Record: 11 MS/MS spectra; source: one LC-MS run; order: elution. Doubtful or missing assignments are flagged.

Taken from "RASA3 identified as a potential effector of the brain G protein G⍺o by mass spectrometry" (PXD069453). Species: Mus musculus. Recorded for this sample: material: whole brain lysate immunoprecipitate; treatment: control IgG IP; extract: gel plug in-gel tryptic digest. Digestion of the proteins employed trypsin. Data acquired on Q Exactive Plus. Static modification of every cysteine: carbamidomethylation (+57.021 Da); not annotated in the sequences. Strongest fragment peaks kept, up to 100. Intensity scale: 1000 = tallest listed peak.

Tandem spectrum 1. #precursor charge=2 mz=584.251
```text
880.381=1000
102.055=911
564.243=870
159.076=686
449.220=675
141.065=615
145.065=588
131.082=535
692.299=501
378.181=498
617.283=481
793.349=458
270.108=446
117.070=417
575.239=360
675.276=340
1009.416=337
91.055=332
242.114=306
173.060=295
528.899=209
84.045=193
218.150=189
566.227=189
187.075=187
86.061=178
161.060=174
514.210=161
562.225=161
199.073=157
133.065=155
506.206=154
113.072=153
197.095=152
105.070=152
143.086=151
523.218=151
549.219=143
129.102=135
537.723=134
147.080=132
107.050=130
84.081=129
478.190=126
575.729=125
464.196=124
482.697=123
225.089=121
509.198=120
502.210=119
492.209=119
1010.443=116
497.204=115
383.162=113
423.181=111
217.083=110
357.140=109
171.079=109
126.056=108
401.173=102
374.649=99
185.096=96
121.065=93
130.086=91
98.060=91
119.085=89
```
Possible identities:
1. GTESTQDACAK (confidence 99%)
Monoisotopic mass: 1166.4874 Da
Stretches of unproven order: G1-T2, A10-K11
Fragment annotation: E-18 immonium 84.045, K-17 immonium 84.081, E immonium 102.055, y1-18 129.102, y1-17 130.086, a2 131.082, b2-18 141.065, b2 159.076, int. ES 217.083, y2 218.150, b3-18 270.108, b4-18 357.140, y3 378.181, y4 449.220, y5 564.243, prec-18^2 575.239, prec-17^2 575.729, y6-17 675.276, y6 692.299, y7 793.349, y8 880.381, y9 1009.416

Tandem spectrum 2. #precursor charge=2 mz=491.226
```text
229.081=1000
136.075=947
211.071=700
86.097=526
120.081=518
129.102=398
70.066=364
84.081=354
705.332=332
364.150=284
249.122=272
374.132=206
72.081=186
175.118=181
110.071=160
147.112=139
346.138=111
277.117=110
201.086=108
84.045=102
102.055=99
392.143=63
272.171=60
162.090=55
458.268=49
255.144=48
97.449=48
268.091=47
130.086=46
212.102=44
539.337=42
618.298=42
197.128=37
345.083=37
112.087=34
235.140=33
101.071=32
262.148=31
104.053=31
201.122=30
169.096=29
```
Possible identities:
1. FESCSVPR (confidence 99%)
Monoisotopic mass: 980.4386 Da
Protein: Guanylate cyclase soluble subunit alpha-1 (Gucy1a1, Q9ERL9)
Taxon: Mus musculus
Stretches of unproven order: F1-E2, S5-V6
Fragment annotation: P immonium 70.066, V immonium 72.081, E-18 immonium 84.045, E immonium 102.055, R-17 immonium 112.087, F immonium 120.081, y1 175.118, a2 249.122, y2-17 255.144, y2 272.171, b2 277.117, b3-18 346.138, b3 364.150, y4 458.268, y5 618.298, y6 705.332

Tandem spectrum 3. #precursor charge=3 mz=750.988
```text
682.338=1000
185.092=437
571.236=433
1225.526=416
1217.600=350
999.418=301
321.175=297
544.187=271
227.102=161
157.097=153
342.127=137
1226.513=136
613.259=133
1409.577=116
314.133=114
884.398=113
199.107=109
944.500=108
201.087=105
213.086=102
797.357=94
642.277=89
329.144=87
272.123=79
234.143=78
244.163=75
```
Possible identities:
1. EAAPDTGAEPSPEDSDPTYSSK (confidence 90%)
Monoisotopic mass: 2249.9448 Da
Protein: Cell cycle and apoptosis regulator protein 2 (Ccar2, Q8VDP4)
Taxon: Mus musculus
Stretches of unproven order: E1-A2, P4-G7, A8-S11, P12-E13, P17-Y19, S21-K22
Fragment annotation: int. PS-28 157.097, int. PS 185.092, int. PT 199.107, b2 201.087, int. PD 213.086, int. EP 227.102, y2 234.143, b3 272.123, int. PDT 314.133, y3 321.175, int. PED 342.127, int. PEDSD 544.187, int. PDTGAE 571.236, y11^2 613.259, b7 642.277, y6 682.338, y7 797.357, y8 884.398, y9 999.418, y11 1225.526

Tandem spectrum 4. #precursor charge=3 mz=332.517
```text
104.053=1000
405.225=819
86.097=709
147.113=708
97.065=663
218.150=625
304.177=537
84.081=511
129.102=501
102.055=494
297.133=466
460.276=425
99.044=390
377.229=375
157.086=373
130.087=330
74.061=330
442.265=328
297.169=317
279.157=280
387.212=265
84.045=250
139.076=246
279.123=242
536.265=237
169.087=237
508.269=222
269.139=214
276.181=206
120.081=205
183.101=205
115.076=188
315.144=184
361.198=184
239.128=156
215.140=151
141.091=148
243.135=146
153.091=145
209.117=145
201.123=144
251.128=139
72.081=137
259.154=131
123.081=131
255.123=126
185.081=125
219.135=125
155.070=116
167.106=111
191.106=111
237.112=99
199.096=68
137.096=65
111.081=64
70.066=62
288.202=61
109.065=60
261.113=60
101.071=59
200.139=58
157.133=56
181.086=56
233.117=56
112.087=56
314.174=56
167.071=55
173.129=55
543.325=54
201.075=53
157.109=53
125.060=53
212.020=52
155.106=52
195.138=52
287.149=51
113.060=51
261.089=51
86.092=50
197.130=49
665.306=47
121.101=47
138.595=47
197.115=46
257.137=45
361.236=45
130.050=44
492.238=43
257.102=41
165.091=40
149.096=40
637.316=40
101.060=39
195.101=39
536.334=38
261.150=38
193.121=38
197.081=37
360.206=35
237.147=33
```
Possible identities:
1. RFTMELAK (confidence 99%)
Monoisotopic mass: 994.5270 Da
Protein: Glutamate dehydrogenase 1, mitochondrial (Glud1, P26443)
Taxon: Mus musculus
Stretches of unproven order: R1-F2
Fragment annotation: y1^2 74.061, E-18 immonium 84.045, K-17 immonium 84.081, L/I immonium 86.097, E immonium 102.055, M immonium 104.053, R-17 immonium 112.087, F immonium 120.081, y1-18 129.102, y1-17 130.087, y1 147.113, y2-18 200.139, y2-17 201.123, int. EL-28 215.140, y2 218.150, int. EL 243.135, int. ME 261.089, a2 276.181, b2-17 287.149, b2 304.177, int. ELA 314.174, a3 377.229, b3-18 387.212, b3 405.225, y4-18 442.265, y4 460.276, a4 508.269, b4 536.265, a5 637.316, b5 665.306

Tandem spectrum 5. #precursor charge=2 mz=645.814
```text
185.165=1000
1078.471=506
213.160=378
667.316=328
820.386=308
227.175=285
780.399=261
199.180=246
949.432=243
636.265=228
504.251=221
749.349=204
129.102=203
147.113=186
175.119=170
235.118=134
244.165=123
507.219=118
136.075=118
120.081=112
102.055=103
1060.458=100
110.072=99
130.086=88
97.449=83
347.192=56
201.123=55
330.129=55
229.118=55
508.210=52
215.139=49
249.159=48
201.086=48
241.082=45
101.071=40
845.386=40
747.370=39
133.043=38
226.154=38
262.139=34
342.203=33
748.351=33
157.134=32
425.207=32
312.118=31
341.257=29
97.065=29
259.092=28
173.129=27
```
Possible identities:
1. LVESDSDVNANK (confidence 90%)
Monoisotopic mass: 1289.6099 Da
Protein: Neuron navigator 1 (Nav1, Q8CH77)
Taxon: Mus musculus
Stretches of unproven order: L1-V2, S4-D5, S6-V8, N9-N11
Fragment annotation: E immonium 102.055, y1-18 129.102, y1-17 130.086, y1 147.113, a2 185.165, b2 213.160, b3 342.203, y7 747.370, b8 845.386, y9 949.432, y10-18 1060.458, y10 1078.471

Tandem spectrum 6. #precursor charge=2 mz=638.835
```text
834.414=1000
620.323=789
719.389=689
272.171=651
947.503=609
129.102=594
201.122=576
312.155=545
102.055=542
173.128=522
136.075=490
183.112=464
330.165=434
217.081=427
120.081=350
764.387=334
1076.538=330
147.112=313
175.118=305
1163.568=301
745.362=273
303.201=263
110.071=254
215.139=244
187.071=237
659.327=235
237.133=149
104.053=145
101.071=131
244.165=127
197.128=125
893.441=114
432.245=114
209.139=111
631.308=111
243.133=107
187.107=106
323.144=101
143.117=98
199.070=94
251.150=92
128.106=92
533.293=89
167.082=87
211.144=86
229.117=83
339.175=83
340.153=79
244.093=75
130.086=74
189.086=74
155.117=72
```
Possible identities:
1. LSEIDVSTEGVK (confidence 99%)
Monoisotopic mass: 1275.6558 Da
Protein: EF-hand domain-containing protein D2 (Efhd2, Q9D8Y0)
Taxon: Mus musculus
Stretches of unproven order: G10-V11
Fragment annotation: E immonium 102.055, y1-18 129.102, y1-17 130.086, y1 147.112, a2 173.128, b2-18 183.112, int. EG 187.071, int. VS 187.107, int. ST 189.086, int. SE-18 199.070, b2 201.122, int. EI-28 215.139, int. SE 217.081, int. ID 229.117, int. EI 243.133, y3 303.201, b3-18 312.155, b3 330.165, y4 432.245, y5 533.293, y6 620.323, y7 719.389, y8 834.414, y9 947.503, y10 1076.538, y11 1163.568

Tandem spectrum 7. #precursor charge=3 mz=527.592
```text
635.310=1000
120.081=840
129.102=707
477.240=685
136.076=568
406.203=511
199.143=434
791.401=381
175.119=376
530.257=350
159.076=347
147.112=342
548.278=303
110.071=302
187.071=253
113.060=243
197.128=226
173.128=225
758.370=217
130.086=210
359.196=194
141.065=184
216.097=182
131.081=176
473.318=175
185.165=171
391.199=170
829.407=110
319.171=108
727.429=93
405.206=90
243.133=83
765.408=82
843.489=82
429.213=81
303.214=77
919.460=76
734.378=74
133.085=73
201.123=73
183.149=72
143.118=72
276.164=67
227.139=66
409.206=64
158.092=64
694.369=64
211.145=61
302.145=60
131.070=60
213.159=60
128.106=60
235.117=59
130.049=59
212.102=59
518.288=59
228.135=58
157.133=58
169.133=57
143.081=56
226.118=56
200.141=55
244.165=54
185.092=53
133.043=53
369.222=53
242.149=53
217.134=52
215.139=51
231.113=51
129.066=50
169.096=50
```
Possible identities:
1. GEFTNLQGVSAASSGR (confidence 99%)
Monoisotopic mass: 1579.7590 Da
Protein: Tripartite motif-containing protein 3 (Trim3, Q9R1R2)
Taxon: Mus musculus
Stretches of unproven order: G1-E2, F3-L6, S14-G15
Fragment annotation: F immonium 120.081, y1-17 158.092, a2 159.076, y1 175.119, b2 187.071, y3-17 302.145, y3 319.171, y4 406.203, y5 477.240, y6 548.278, y7 635.310, y8 734.378, y9 791.401, y10 919.460

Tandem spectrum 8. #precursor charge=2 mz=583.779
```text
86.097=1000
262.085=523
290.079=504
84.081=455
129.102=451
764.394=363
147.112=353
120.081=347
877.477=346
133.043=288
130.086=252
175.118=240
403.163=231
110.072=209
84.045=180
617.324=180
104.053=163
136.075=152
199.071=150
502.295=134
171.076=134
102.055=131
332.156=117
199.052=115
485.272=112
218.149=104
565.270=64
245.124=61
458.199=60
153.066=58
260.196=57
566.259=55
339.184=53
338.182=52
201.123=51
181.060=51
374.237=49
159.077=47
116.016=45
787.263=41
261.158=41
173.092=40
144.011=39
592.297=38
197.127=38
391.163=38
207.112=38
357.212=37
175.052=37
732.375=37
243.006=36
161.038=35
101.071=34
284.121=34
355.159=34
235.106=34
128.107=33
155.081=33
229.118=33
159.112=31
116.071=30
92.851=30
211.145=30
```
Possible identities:
1. CELFDQNLK (confidence 99%)
Monoisotopic mass: 1165.5438 Da
Protein: Trafficking protein particle complex subunit 4 (Trappc4, Q9ES56)
Taxon: Mus musculus
Stretches of unproven order: C1-E2
Fragment annotation: E-18 immonium 84.045, K-17 immonium 84.081, L/I immonium 86.097, Q immonium 101.071, E immonium 102.055, F immonium 120.081, y1-18 129.102, y1-17 130.086, a1 133.043, y1 147.112, y2 260.196, int. LF 261.158, a2 262.085, b2 290.079, y3-17 357.212, y3 374.237, b3 403.163, y4-17 485.272, y4 502.295, y5 617.324, y6 764.394, y7 877.477

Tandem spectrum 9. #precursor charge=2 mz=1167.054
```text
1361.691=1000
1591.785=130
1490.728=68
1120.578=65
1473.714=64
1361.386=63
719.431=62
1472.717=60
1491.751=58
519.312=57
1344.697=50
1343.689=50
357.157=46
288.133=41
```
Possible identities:
1. FASYCLTEPGSGSDAASLLTSAK (confidence 90%)
Monoisotopic mass: 2332.0893 Da
Protein: Isobutyryl-CoA dehydrogenase, mitochondrial (Acad8, Q9D7B6)
Taxon: Mus musculus
Stretches of unproven order: F1-L6, P9-S11, G12-A16, S17-L18, L19-K23
Fragment annotation: b3-18 288.133, y5 519.312, y7 719.431, y12 1120.578, y15-18 1343.689, y15-18 iso1 1344.697, y15 1361.691, y16-18 1472.717, y16-17 1473.714, y16 1490.728, y17 1591.785

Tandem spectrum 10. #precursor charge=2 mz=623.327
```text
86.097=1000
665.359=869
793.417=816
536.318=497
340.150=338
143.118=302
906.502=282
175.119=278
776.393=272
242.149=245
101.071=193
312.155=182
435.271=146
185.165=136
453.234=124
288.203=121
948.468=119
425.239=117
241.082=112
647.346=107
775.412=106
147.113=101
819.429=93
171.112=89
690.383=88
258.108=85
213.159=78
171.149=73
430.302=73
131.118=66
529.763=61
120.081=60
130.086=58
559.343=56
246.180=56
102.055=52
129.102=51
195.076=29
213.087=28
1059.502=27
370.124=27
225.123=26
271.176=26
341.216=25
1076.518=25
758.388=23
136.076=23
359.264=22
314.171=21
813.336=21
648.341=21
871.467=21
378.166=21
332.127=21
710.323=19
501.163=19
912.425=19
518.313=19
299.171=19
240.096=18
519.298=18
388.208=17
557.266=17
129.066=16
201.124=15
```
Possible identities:
1. (pyro)-QEVLQETFIR (confidence 99%)
Monoisotopic mass: 1244.6401 Da
Protein: DmX-like protein 2 (Dmxl2, Q8BPN8)
Taxon: Mus musculus
Stretches of unproven order: Q1-E2
Fragment annotation: L/I immonium 86.097, Q immonium 101.071, E immonium 102.055, F immonium 120.081, y1 175.119, int. VL-28 185.165, a2 213.087, int. VL 213.159, int. QE-18 240.096, b2 241.082, int. LQ 242.149, int. QE 258.108, y2-17 271.176, y2 288.203, a3 312.155, b3 340.150, int. VLQ 341.216, int. ETF 378.166, y6-18^2 388.208, a4 425.239, y3 435.271, b4 453.234, y4-18 518.313, y4 536.318, y5-18 647.346, y5 665.359, y6-18 775.412, y6-17 776.393, y6 793.417, y7 906.502

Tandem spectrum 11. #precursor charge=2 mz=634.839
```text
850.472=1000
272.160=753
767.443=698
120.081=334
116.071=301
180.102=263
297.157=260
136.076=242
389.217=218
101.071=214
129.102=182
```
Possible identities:
1. SALM(ox)PAQLFFK (confidence 60%)
2. something unlisted (confidence 40%)
Fragment annotation: Q immonium 101.071, F immonium 120.081, y1-18 129.102, b3 272.160, int. PAQ 297.157, int. QLF 389.217, y7 850.472